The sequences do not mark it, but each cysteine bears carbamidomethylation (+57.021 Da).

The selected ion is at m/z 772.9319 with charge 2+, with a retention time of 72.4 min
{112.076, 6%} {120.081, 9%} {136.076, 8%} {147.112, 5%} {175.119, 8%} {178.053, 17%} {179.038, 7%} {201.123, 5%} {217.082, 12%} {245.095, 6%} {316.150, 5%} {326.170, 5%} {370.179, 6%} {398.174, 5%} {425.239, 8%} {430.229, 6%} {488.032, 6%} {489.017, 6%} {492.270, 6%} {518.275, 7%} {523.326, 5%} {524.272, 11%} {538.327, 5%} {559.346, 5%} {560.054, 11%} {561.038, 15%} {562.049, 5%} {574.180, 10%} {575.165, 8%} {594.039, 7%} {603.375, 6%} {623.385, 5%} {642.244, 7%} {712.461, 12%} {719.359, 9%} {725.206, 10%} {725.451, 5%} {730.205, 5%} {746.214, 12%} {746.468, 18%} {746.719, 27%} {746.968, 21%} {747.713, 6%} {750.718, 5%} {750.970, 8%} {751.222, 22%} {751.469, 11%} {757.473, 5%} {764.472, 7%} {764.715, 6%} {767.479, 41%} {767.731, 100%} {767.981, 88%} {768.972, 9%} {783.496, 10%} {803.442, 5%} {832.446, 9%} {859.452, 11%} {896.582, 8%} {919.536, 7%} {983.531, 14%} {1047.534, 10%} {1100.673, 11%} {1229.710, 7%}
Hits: {"TDVEGFLAPLLELK": "90%"}
Modified residues: none
Molecular formula: C72H117N15O22
Error: -0.3 ppm
Explained intensity: 10%
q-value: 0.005
Precursor neutral mass: 1543.849 Da
Cleavage: one end was not made by the enzyme
Residues whose order the peaks leave open: T1-D2, G5-F6, P9-L13
Ion assignments: 120.08 immonium F | 147.11 y1 | 217.08 b2 | 316.15 b3 | 712.46 y6 | 783.50 y7 | 896.58 y8 | 1100.67 y10 | 1229.71 y11

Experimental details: The sample was prepared from Synechocystis sp. PCC 6803 substr. GT-I. Recorded for this sample: strain: PCC 6803 substrain GT-I; material: cells; medium: BG-11; setting: turbidostat photobioreactor, artificial day-night light regime, 7% CO2. Digestion of the proteins employed trypsin. Instrument: Q Exactive HF; fragmentation: HCD.